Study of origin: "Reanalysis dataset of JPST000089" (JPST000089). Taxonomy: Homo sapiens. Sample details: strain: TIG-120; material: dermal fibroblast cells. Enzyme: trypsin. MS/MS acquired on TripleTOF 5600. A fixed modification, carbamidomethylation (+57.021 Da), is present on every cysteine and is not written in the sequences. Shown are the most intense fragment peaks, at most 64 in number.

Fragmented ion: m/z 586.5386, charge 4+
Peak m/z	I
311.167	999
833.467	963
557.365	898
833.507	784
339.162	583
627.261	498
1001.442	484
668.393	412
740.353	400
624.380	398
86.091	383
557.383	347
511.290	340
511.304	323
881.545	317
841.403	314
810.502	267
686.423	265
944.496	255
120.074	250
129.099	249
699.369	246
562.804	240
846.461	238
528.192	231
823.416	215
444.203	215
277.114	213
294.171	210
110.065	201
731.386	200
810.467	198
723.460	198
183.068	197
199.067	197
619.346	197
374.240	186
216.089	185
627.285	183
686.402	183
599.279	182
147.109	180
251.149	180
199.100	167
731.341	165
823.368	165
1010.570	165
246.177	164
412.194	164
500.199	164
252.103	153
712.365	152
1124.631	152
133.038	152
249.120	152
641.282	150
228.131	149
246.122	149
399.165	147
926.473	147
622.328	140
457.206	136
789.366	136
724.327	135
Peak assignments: 622.328 = y11^2+, 823.368 = b7
Candidates:
#1 FPVFNMSYNPAENAVLLCTR - about even